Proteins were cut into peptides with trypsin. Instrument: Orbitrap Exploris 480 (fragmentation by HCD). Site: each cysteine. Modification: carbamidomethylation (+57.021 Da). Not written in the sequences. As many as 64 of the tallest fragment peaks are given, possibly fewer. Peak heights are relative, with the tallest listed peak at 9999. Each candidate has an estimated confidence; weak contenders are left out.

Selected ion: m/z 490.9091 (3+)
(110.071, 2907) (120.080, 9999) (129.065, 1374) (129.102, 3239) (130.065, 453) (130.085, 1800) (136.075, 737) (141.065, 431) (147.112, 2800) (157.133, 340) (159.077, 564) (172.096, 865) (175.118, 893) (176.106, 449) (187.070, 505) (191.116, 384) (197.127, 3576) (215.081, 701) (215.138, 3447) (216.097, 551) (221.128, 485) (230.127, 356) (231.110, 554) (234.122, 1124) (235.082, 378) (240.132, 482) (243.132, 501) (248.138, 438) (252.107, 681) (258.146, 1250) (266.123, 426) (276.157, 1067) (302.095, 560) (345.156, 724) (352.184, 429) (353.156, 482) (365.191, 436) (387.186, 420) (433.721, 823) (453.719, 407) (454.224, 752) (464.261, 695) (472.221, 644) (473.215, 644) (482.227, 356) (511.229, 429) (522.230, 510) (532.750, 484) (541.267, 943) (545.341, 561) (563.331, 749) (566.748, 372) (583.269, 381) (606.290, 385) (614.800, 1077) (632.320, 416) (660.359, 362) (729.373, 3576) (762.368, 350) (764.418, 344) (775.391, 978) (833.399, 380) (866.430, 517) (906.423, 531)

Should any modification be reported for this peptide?
No, none.

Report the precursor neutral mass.
The expression (m/z − 1.00728) × 3 evaluates to 1469.705 Da.

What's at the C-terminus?
K (lysine).

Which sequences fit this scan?
EIFTNHPNLEEK
Confidence in the match: almost certain
Other candidates: nothing close

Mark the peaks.
110.071: H immonium, 120.080: F immonium, 129.102: y1-H2O, 130.085: y1-NH3, 147.112: y1, 215.138: a2, 216.097: int(TN), 243.132: b2, 252.107: int(NH), 258.146: y2-H2O, 276.157: y2, 353.156: int(TNH), 365.191: y6^2, 387.186: y3-H2O, 433.721: y7^2, 454.224: int(PNLE), 482.227: y8-NH3^2, 532.750: y9-NH3^2, 541.267: y9^2, 583.269: int(PNLEE), 606.290: y10-NH3^2, 614.800: y10^2, 632.320: y5, 729.373: y6, 866.430: y7